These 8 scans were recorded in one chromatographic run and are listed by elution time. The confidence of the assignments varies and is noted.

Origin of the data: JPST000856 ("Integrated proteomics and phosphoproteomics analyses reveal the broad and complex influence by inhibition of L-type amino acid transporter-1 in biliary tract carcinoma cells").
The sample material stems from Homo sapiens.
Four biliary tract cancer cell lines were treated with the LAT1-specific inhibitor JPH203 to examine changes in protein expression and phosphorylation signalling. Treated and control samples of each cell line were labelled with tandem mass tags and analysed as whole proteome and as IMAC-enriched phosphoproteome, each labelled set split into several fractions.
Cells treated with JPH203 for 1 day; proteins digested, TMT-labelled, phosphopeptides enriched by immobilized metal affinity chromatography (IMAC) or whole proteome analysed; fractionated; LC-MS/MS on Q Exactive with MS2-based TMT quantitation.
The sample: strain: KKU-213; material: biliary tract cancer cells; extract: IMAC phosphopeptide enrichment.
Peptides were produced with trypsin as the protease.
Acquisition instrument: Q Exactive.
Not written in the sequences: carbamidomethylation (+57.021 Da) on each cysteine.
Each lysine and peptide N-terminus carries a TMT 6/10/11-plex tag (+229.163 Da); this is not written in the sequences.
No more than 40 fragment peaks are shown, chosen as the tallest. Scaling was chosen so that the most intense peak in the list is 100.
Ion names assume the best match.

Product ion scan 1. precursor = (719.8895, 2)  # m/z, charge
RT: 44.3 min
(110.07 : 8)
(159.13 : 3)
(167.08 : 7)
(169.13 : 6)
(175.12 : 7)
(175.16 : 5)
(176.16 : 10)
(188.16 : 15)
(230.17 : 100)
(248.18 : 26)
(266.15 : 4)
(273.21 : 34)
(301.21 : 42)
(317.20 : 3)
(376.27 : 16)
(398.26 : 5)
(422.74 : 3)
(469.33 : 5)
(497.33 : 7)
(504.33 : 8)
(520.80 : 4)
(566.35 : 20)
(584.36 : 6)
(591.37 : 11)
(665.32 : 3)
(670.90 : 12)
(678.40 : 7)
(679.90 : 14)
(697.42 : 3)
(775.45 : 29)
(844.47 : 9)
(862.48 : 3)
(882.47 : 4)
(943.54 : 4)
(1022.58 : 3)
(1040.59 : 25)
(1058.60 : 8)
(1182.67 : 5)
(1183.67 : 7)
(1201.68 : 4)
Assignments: y1 = 376.27, y2 = 504.33, y3 = 591.37, y4 = 678.40, y5 = 775.45, b1 = 301.21, b2 = 398.26, b3 = 497.33, y6-H3PO4 = 844.47, y6-H3PO4++ = 422.74, y7-H3PO4 = 943.54, y8-H3PO4 = 1040.59, y8-H3PO4++ = 520.80, b4-H3PO4 = 566.35, a1 = 273.21, a3 = 469.33, prec-H3PO4++ = 670.90, whole tag = 230.17
Rank 1: APVS(+79.97)PSSQK 0.99
Error: +0.7 ppm
Bonds covered: 8 of 8

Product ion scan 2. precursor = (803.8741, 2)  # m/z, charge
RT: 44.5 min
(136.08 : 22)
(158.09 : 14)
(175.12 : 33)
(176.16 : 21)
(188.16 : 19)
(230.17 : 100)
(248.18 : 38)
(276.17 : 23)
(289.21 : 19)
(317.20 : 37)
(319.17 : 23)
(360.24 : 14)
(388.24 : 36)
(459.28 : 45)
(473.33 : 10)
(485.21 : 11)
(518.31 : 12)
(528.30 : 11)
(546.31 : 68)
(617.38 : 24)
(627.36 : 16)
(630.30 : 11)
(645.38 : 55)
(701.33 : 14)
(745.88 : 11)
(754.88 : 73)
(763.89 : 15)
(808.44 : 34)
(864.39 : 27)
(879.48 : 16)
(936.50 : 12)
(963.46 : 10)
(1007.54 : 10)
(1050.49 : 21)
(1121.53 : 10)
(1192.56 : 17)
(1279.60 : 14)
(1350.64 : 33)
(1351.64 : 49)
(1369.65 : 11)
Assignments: y1 = 175.12, y3 = 319.17, b1 = 317.20, b2 = 388.24, b3 = 459.28, b4 = 546.31, b5 = 645.38, b6 = 808.44, b7 = 879.48, b8 = 936.50, b9 = 1007.54, y1-NH3 = 158.09, y8-H3PO4 = 630.30, y9-H3PO4 = 701.33, y10-H3PO4 = 864.39, y11-H3PO4 = 963.46, y12-H3PO4 = 1050.49, y13-H3PO4 = 1121.53, y14-H3PO4 = 1192.56, b4-H2O = 528.30, b5-H2O = 627.36, a1 = 289.21, a2 = 360.24, a4 = 518.31, a5 = 617.38, prec-H3PO4++ = 754.88, imm. Y = 136.08, whole tag = 230.17
Rank 1: SAASVYAGAGGS(+79.97)GSR 0.95; alternatively SAASVYAGAGGSGS(+79.97)R 0.05
Error: -0.9 ppm
Bonds covered: 11 of 14

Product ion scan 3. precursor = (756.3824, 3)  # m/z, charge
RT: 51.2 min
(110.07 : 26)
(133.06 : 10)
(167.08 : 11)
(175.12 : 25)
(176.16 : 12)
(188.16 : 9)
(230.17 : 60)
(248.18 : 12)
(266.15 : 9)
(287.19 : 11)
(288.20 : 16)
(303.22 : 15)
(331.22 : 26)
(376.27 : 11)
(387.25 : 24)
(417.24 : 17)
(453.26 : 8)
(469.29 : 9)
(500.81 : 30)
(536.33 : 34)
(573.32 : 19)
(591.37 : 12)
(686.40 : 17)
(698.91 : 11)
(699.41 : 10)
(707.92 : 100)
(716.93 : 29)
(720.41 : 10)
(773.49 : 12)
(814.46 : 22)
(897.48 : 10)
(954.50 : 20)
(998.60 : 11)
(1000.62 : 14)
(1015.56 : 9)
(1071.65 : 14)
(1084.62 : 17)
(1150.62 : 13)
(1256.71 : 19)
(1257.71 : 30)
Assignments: y1 = 133.06, b3 = 773.49, b3++ = 387.25, b5 = 1000.62, b5++ = 500.81, b6 = 1071.65, b6++ = 536.33, whole tag = 230.17
Rank 1: KADVQAPVS(+79.97)PSETSQAN 0.45; alternatively KADVQAPVSPSETS(+79.97)QAN 0.10; alternatively KADVQAPVSPS(+79.97)ETSQAN 0.05; alternatively KADVQAPVSPSET(+79.97)SQAN 0.05; alternatively something else 0.35

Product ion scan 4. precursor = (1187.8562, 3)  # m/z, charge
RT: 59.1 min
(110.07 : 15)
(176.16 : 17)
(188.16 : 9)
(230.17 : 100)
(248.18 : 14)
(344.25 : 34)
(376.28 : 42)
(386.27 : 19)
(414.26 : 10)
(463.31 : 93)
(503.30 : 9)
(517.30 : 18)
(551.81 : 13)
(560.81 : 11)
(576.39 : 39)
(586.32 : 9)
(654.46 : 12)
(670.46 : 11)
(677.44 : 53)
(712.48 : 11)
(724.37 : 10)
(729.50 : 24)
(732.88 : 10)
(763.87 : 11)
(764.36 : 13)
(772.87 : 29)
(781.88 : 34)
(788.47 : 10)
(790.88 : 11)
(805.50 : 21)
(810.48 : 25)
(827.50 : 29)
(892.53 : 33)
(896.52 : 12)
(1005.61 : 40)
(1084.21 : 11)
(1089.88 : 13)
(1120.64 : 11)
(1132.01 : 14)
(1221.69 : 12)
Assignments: y1 = 376.28, y2 = 463.31, y3 = 576.39, y4 = 677.44, y5 = 805.50, y6 = 892.53, y7 = 1005.61, y8 = 1120.64, y9 = 1221.69, b1 = 386.27, b4 = 712.48, b5 = 827.50, b5++ = 414.26, y5-NH3 = 788.47, b5-NH3 = 810.48, b6-H3PO4 = 896.52, b7-H3PO4++ = 517.30, b8-H3PO4++ = 560.81, b12-H3PO4++ = 790.88, imm. H = 110.07, whole tag = 230.17
Rank 1: RGLRDS(+79.97)HSSEEDEAS(+79.97)S(+79.97)QTDLSQTISK 0.85; alternatively something else 0.15
Error: -0.2 ppm
Bonds covered: 12 of 25

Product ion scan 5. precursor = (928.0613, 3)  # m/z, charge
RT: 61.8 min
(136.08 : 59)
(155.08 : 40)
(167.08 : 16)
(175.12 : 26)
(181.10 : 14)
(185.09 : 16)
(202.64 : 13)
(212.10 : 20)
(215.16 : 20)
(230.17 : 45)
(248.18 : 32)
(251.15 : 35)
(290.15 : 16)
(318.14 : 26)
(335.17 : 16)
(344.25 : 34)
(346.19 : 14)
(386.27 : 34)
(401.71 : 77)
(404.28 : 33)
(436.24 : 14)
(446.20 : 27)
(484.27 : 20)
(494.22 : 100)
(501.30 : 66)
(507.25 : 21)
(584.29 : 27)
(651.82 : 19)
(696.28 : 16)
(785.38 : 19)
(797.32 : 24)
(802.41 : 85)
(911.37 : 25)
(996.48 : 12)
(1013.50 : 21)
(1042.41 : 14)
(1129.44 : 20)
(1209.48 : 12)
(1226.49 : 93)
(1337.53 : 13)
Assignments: y1 = 175.12, y4 = 494.22, y6 = 696.28, y7 = 797.32, y8 = 911.37, y9 = 1042.41, y10 = 1129.44, y11 = 1226.49, b1 = 386.27, b2 = 501.30, b2++ = 251.15, y11-NH3 = 1209.48, y12-NH3 = 1337.53, b2-NH3 = 484.27, b5-H3PO4 = 802.41, b5-H3PO4++ = 401.71, b7-H3PO4 = 1013.50, b7-H3PO4++ = 507.25, b9-H3PO4++ = 584.29, PG internal = 155.08, PS-H2O internal = 167.08, PS internal = 185.09, PN internal = 212.10, PGY internal = 318.14, PGYQ internal = 446.20, imm. Y = 136.08, whole tag = 230.17
Rank 1: RN(+0.98)S(+79.97)MTPNPGYQPSMNTSDMMGR 0.90
Error: +1.4 ppm
Bonds covered: 10 of 21

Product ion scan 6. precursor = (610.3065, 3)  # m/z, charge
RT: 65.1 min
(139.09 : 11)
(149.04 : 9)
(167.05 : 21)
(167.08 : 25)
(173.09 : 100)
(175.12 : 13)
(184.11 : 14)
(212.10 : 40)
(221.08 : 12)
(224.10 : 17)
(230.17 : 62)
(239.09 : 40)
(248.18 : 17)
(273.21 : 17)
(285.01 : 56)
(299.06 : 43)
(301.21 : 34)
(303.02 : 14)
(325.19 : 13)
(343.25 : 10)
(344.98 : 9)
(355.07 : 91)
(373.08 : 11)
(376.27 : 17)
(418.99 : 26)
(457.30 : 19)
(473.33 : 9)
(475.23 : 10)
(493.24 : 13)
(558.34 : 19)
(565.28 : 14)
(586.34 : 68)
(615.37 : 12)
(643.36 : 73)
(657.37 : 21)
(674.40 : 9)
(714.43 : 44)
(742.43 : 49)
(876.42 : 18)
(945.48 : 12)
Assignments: y1 = 175.12, y5 = 565.28, b1 = 343.25, b2 = 457.30, b3 = 586.34, b4 = 657.37, y9-H3PO4 = 945.48, a3 = 558.34, whole tag = 230.17
Rank 1: LNEAQPS(+79.97)TIATSMR with an M+1 precursor 0.40; alternatively LNEAQPST(+79.97)IATSMR with an M+1 precursor 0.35; alternatively something else 0.25

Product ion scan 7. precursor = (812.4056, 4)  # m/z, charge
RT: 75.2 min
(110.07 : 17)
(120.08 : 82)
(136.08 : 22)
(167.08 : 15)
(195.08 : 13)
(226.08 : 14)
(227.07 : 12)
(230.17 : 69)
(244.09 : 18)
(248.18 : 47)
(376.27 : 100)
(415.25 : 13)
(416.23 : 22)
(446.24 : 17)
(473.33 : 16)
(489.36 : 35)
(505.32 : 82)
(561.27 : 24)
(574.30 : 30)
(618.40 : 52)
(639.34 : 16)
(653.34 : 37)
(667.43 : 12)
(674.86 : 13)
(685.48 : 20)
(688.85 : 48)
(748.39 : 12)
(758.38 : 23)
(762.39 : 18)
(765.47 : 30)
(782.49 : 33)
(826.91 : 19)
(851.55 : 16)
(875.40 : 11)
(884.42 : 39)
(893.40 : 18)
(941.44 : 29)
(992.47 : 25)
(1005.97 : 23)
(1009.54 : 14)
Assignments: y1 = 376.27, y2 = 505.32, y3 = 618.40, y4 = 765.47, y6 = 1009.54, b2 = 446.24, b3 = 561.27, b6++ = 574.30, b8++ = 653.34, b9++ = 688.85, b10++ = 762.39, b11++ = 826.91, b12++ = 884.42, b13++ = 941.44, b14++ = 1005.97, NE-H2O internal = 226.08, NE internal = 244.09, imm. F = 120.08, whole tag = 230.17
Rank 1: TDDNKDSAAFEDNEVQDEFLEK 0.99
Error: +3.5 ppm
Bonds covered: 15 of 21

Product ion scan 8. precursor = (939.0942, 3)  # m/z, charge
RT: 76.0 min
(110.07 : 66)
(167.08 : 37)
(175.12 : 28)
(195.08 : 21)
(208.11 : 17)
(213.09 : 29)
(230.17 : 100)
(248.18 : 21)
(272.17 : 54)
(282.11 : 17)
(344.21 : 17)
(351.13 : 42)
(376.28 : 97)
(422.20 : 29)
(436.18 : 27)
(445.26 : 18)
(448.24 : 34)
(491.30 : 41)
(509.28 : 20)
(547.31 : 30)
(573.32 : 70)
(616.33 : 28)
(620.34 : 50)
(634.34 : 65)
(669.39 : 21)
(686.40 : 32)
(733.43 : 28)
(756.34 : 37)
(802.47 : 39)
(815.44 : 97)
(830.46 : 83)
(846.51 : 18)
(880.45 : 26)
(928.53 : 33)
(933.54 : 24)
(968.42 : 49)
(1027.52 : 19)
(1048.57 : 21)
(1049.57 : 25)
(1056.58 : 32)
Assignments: y1 = 175.12, y2 = 272.17, b2 = 448.24, b3 = 547.31, b4 = 634.34, b6 = 830.46, y5-H3PO4 = 509.28, y7-H3PO4 = 756.34, b4-H2O = 616.33, a6 = 802.47, whole tag = 230.17
Rank 1: SMVSPVPS(+79.97)PTGTISVPNSCPAS(+79.97)PR with an M+1 precursor 0.60; alternatively SMVSPVPSPTGTIS(+79.97)VPNSCPAS(+79.97)PR with an M+1 precursor 0.15; alternatively something else 0.25